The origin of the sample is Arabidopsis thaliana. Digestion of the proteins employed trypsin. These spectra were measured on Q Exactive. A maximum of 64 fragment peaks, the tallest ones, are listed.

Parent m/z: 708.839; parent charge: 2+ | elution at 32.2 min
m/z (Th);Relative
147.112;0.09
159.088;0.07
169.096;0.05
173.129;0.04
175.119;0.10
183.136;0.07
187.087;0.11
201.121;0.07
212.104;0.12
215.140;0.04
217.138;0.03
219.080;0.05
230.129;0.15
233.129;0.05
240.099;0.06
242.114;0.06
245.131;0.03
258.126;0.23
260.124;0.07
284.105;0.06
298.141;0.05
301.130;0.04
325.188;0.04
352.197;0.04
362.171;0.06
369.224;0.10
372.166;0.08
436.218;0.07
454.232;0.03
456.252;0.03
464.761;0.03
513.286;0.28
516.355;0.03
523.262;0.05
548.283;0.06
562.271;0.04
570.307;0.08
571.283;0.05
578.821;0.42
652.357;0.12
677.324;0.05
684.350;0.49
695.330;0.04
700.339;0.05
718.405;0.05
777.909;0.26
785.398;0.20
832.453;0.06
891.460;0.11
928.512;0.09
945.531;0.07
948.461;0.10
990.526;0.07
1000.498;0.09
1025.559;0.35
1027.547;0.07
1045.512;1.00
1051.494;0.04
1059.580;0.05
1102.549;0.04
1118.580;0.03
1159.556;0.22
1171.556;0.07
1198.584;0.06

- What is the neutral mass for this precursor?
  With 1.00728 as the proton mass, (m/z − 1.00728) × 2 = 1415.663 Da.

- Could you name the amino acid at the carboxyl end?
  The residue is arginine (R).

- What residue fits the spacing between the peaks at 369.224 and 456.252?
  The residue mass of serine (S) is 87.032, which matches the gap of 87.028.

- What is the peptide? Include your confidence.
  AWNPYTPMSPPR, 99%

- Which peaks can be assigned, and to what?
  175.119,y_1
369.224,y_3
456.252,y_4
684.350,y_6
785.398,y_7
948.461,y_8
1045.512,y_9
523.262,y_9^2
1159.556,y_10
258.126,b_2
372.166,b_3
352.197,y_3-NH3
230.129,a_2
212.104,NP internal
219.080,MS internal
301.130,WN internal
362.171,PYT internal

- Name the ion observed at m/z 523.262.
  mz=523.262; ion=y_9^2; description=the last 9 residues (PYTPMSPPR), charge 2+

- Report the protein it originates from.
  Putative transcription elongation factor SPT5 homolog 1 (At4g08350, Q9STN3), residues 814 to 825.

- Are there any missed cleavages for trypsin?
  Missed sites: 0.

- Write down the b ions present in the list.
  b2 and b3.